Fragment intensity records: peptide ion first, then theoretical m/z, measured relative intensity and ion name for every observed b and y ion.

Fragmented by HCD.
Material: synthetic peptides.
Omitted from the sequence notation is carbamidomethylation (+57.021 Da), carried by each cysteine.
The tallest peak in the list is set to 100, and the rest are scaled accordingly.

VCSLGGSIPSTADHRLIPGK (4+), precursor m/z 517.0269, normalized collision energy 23
(260.1064 m/z, 2) b2+
(301.1870 m/z, 7) y3+
(410.7612 m/z, 13) y7++
(431.2421 m/z, 56) y12+++
(554.3171 m/z, 3) y10++
(574.2654 m/z, 2) b6+
(597.8331 m/z, 6) y11++
(646.3595 m/z, 100) y12++
(661.2974 m/z, 16) b7+
(774.3815 m/z, 2) b8+
(803.4390 m/z, 3) y16++
(820.5152 m/z, 1) y7+

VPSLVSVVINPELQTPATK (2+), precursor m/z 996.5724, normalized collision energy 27
(147.1128 m/z, 10) y1+
(197.1284 m/z, 11) b2+
(284.1605 m/z, 11) b3+
(397.2445 m/z, 77) b4+
(416.2504 m/z, 42) y4+
(496.3130 m/z, 45) b5+
(517.2980 m/z, 12) y5+
(583.3450 m/z, 27) b6+
(645.3566 m/z, 12) y6+
(682.4134 m/z, 37) b7+
(758.4407 m/z, 11) y7+
(781.4818 m/z, 30) b8+
(894.5659 m/z, 23) b9+
(947.0382 m/z, 19) y18++
(984.5360 m/z, 100) y9+
(1008.6088 m/z, 19) b10+
(1098.5790 m/z, 70) y10+
(1211.6631 m/z, 84) y11+
(1310.7314 m/z, 87) y12+
(1409.7998 m/z, 32) y13+
(1496.8319 m/z, 92) y14+
(1595.9003 m/z, 25) y15+
(1796.0164 m/z, 9) y17+

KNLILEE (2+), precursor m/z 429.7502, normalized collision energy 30
(148.0604 m/z, 100) y1+
(277.1030 m/z, 14) y2+
(356.2292 m/z, 21) b3+
(390.1871 m/z, 9) y3+
(469.3133 m/z, 60) b4+
(503.2711 m/z, 1) y4+
(582.3973 m/z, 57) b5+
(711.4399 m/z, 26) b6+

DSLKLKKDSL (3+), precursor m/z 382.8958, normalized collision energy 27
(132.1019 m/z, 14) y1+
(203.0663 m/z, 18) b2+
(219.1339 m/z, 10) y2+
(295.6790 m/z, 2) y5++
(316.1503 m/z, 2) b3+
(334.1609 m/z, 1) y3+
(352.2211 m/z, 9) y6++
(407.2633 m/z, 19) b7++
(416.2686 m/z, 64) y7++
(444.2453 m/z, 4) b4+
(462.2558 m/z, 21) y4+
(464.7767 m/z, 11) b8++
(472.8106 m/z, 93) y8++
(508.2928 m/z, 22) b9++
(516.3266 m/z, 100) y9++
(557.3293 m/z, 2) b5+
(590.3508 m/z, 26) y5+
(685.4243 m/z, 6) b6+
(703.4349 m/z, 36) y6+
(813.5193 m/z, 5) b7+
(831.5298 m/z, 13) y7+

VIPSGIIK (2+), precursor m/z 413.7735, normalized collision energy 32
(147.1128 m/z, 10) y1+
(213.1598 m/z, 17) b2+
(260.1969 m/z, 17) y2+
(307.6972 m/z, 42) y6++
(373.2809 m/z, 2) y3+
(430.3024 m/z, 12) y4+
(517.3344 m/z, 27) y5+
(614.3872 m/z, 100) y6+
(727.4713 m/z, 1) y7+

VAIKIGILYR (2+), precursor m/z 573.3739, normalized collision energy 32
(171.1128 m/z, 28) b2+
(175.1190 m/z, 12) y1+
(284.1969 m/z, 12) b3+
(338.1823 m/z, 4) y2+
(412.2918 m/z, 8) b4+
(431.7791 m/z, 39) y7++
(451.2664 m/z, 7) y3+
(488.3211 m/z, 18) y8++
(523.8397 m/z, 19) y9++
(525.3759 m/z, 16) b5+
(564.3504 m/z, 9) y4+
(582.3973 m/z, 2) b6+
(621.3719 m/z, 87) y5+
(695.4814 m/z, 2) b7+
(734.4559 m/z, 100) y6+
(808.5655 m/z, 2) b8+
(862.5509 m/z, 53) y7+
(975.6349 m/z, 16) y8+
(1046.6721 m/z, 3) y9+

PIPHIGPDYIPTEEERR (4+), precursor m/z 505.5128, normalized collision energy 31
(166.1137 m/z, 13) y2++
(175.1190 m/z, 8) y1+
(211.1441 m/z, 25) b2+
(223.1315 m/z, 7) b4++
(230.6350 m/z, 7) y3++
(279.6736 m/z, 3) b5++
(295.1562 m/z, 4) y4++
(306.1543 m/z, 7) y7+++
(308.1843 m/z, 10) b6++
(331.2201 m/z, 8) y2+
(410.2014 m/z, 3) y6++
(414.2242 m/z, 6) b8++
(445.2558 m/z, 31) b4+
(458.7278 m/z, 100) y7++
(460.2627 m/z, 2) y3+
(468.8966 m/z, 24) y11+++
(487.9038 m/z, 4) y12+++
(495.7558 m/z, 4) b9++
(515.2698 m/z, 13) y8++
(558.3398 m/z, 3) b5+
(571.2848 m/z, 47) y14+++
(589.3052 m/z, 2) y4+
(596.8015 m/z, 38) y9++
(603.6357 m/z, 73) y15+++
(615.3613 m/z, 4) b6+
(641.3304 m/z, 4) y16+++
(654.3149 m/z, 21) y10++
(702.8413 m/z, 28) y11++
(731.3521 m/z, 82) y12++
(787.8941 m/z, 47) y13++
(827.4410 m/z, 3) b8+
(856.4235 m/z, 5) y14++
(916.4483 m/z, 7) y7+
(990.5043 m/z, 6) b9+

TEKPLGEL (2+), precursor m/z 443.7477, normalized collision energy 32
(132.1019 m/z, 100) y1+
(231.0975 m/z, 35) b2+
(318.1660 m/z, 5) y3+
(359.1925 m/z, 8) b3+
(378.2003 m/z, 5) b7++
(431.2500 m/z, 4) y4+
(456.2453 m/z, 5) b4+
(528.3028 m/z, 47) y5+
(569.3293 m/z, 12) b5+
(626.3508 m/z, 24) b6+
(656.3978 m/z, 87) y6+
(755.3934 m/z, 31) b7+
(785.4404 m/z, 16) y7+

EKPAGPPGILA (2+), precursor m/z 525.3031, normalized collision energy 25
(203.1390 m/z, 99) y2+
(258.1448 m/z, 9) b2+
(316.2231 m/z, 1) y3+
(367.6952 m/z, 3) b8++
(424.2372 m/z, 37) b9++
(426.2347 m/z, 9) b4+
(460.7818 m/z, 1) y10++
(470.2973 m/z, 4) y5+
(480.7793 m/z, 56) b10++
(483.2562 m/z, 5) b5+
(567.3501 m/z, 12) y6+
(580.3090 m/z, 2) b6+
(624.3715 m/z, 11) y7+
(695.4086 m/z, 1) y8+
(734.3832 m/z, 14) b8+
(792.4614 m/z, 60) y9+
(847.4672 m/z, 100) b9+
(960.5513 m/z, 4) b10+

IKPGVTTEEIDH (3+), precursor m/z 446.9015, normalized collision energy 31
(156.0768 m/z, 100) y1+
(242.1863 m/z, 19) b2+
(271.1037 m/z, 67) y2+
(298.6920 m/z, 2) b6++
(372.1639 m/z, 5) y6++
(384.1878 m/z, 28) y3+
(422.6878 m/z, 1) y7++
(495.3289 m/z, 2) b5+
(513.2303 m/z, 40) y4+
(549.2591 m/z, 22) y10++
(596.3766 m/z, 4) b6+
(613.3066 m/z, 14) y11++
(642.2729 m/z, 37) y5+
(697.4243 m/z, 1) b7+
(743.3206 m/z, 28) y6+
(844.3683 m/z, 12) y7+
(943.4367 m/z, 3) y8+
(1000.4582 m/z, 7) y9+